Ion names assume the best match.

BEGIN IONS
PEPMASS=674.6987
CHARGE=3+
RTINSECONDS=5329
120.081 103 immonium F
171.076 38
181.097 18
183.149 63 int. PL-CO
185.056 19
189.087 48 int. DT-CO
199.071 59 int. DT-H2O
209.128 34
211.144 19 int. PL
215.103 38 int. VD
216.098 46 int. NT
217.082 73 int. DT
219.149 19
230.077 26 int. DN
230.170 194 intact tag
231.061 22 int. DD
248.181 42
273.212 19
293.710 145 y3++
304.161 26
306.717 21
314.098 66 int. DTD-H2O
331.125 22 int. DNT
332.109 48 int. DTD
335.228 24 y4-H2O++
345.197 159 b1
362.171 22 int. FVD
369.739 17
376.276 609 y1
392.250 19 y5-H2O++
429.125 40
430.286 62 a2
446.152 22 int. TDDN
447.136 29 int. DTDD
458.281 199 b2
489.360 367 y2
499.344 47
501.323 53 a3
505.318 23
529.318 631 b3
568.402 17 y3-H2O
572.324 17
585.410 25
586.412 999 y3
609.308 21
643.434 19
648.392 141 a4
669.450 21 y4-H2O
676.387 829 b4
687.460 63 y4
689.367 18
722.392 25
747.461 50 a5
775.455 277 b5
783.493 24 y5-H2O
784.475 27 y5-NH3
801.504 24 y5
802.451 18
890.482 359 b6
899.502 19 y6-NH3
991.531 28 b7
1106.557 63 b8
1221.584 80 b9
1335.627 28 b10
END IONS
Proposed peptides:
1. [+229.1629]-DLAFVDTDDNTPLK[+229.1629]: high
Modified residues: a TMT 6/10/11-plex tag on the N-terminus and a TMT 6/10/11-plex tag on K14 | Theoretical neutral mass: 2021.0723 Da | Error: +1.0 ppm | Share of listed intensity explained: 92% | Residues whose order the peaks leave open: none

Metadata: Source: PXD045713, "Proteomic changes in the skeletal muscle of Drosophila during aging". The biological source of the sample is Drosophila melanogaster. The sample: run type: fraction series; strain: w1118; material: thorax (skeletal muscle), male; mixed conditions: age 1 week and 8 weeks; fraction: 9. The proteins underwent trypsin digestion. Acquired on Orbitrap Fusion with HCD.